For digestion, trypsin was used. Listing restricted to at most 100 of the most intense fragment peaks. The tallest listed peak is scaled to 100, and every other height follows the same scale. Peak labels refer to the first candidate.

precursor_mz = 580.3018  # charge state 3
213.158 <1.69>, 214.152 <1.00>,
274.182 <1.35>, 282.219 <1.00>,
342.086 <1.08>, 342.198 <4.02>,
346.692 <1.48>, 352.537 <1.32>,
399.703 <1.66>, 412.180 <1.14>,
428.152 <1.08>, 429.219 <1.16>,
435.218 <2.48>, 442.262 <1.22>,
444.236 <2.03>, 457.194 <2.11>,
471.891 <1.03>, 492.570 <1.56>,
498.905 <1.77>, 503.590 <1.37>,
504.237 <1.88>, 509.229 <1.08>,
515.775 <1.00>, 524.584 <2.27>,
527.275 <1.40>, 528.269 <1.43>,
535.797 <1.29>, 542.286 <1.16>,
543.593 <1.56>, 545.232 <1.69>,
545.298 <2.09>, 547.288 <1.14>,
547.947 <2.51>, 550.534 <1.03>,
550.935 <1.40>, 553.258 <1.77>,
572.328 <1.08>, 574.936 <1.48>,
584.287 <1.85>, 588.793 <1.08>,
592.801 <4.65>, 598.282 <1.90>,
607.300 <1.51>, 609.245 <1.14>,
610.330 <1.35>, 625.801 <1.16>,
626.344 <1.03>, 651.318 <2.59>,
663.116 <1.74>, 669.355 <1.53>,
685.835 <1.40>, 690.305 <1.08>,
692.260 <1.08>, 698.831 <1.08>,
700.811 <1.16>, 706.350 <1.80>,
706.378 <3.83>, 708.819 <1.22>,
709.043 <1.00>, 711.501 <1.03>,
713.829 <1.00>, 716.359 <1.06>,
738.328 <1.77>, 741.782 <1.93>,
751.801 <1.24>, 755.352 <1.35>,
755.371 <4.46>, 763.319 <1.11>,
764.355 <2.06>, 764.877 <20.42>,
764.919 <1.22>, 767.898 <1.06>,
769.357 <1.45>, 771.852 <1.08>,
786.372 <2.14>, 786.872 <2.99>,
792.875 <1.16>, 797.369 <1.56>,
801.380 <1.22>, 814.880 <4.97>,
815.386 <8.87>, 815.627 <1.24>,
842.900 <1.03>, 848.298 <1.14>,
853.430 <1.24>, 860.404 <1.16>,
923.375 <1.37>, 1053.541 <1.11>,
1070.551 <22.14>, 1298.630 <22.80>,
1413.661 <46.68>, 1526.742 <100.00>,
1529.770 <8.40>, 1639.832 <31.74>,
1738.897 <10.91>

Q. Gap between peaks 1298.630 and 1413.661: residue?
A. The spacing of 115.031 matches aspartate (D), whose residue mass is 115.027.

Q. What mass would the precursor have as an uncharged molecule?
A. It comes to 1737.884 Da, via (m/z − 1.00728) × 3.

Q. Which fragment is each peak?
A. y13 (1526.74); y12 (1413.66); y14 (1639.83); y11 (1298.63); y9 (1070.55); precursor (1738.90); y10 2+ (592.80); y13-NH3 2+ (755.37); LLD internal (342.20); y7-NH3 2+ (435.22); y10-NH3 2+ (584.29); b2 (213.16); b6 (669.36); y9-NH3 2+ (527.28); y2 (274.18); b8 (853.43); y9-NH3 (1053.54); y12-NH3 2+ (698.83); y12 3+ (471.89)

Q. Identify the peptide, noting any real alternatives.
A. VLLDNNPSPTREEVR
Posterior probability: 0.99